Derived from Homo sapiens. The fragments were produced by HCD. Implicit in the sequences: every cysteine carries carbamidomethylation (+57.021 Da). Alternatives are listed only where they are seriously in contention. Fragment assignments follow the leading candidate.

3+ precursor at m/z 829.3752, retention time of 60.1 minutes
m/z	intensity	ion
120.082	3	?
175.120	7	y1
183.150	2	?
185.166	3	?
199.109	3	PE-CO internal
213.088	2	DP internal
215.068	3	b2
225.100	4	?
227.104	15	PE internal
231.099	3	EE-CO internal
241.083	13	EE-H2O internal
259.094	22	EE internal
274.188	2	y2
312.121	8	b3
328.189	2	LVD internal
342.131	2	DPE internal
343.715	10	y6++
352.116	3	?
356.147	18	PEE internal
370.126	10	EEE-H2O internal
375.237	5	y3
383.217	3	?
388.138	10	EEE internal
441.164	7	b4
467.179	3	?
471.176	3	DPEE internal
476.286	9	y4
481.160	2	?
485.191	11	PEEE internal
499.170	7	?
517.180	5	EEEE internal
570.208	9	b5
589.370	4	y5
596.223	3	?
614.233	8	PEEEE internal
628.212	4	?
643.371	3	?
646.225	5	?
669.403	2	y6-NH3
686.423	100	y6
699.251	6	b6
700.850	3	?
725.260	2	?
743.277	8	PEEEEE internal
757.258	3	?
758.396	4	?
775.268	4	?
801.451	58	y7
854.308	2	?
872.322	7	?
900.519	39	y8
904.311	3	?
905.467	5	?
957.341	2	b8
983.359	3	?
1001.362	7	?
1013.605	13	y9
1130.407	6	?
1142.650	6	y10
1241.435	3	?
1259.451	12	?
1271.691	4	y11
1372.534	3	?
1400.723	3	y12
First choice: [+42.0106]-GDPEEEEEEEEELVDPLTTVR
Chance of being right: 99%
Mass error: +6.8 ppm
Share of listed intensity explained: 80%
Backbone bonds with an ion: 18 of 20
Measured neutral mass: 2485.104 Da